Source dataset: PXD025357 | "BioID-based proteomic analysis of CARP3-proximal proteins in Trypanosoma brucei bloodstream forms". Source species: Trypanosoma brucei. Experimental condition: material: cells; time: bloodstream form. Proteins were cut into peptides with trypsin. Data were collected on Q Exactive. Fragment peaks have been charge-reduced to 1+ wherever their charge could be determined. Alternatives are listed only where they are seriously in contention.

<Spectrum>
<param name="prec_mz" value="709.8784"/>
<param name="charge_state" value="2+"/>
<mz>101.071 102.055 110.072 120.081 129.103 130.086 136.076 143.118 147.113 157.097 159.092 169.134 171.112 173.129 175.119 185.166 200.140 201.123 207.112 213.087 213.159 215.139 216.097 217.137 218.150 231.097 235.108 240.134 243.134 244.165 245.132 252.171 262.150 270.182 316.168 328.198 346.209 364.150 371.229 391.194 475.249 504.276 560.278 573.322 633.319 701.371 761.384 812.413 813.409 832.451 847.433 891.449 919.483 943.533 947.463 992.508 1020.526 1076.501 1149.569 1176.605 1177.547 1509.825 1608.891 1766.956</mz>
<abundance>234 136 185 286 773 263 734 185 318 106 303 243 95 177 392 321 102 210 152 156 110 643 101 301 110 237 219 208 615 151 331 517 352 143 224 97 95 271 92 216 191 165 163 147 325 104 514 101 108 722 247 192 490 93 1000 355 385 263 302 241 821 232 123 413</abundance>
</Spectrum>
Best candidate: K[Formyl]LETSPFIEQAK
Certainty: 60%
Could also be: [Formyl]-KLETSPFIEQAK, 25%
Same sequence; the site is what is uncertain.
Protein: Heat shock protein 83 (Tb10.26.1080, Q389P1)
Interpreted peaks for the first candidate:
m/z 101.071: imm. Q
m/z 102.055: imm. E
m/z 120.081: imm. F
m/z 129.103: a1
m/z 130.086: y1-NH3
m/z 147.113: y1
m/z 200.140: y2-H2O
m/z 201.123: y2-NH3
m/z 218.150: y2
m/z 252.171: b2-H2O
m/z 270.182: b2
m/z 328.198: y3-H2O
m/z 346.209: y3
m/z 371.229: a3
m/z 475.249: y4
m/z 701.371: precursor-NH3^2
m/z 813.409: b7-H2O
m/z 832.451: y7
m/z 919.483: y8
m/z 1020.526: y9
m/z 1149.569: y10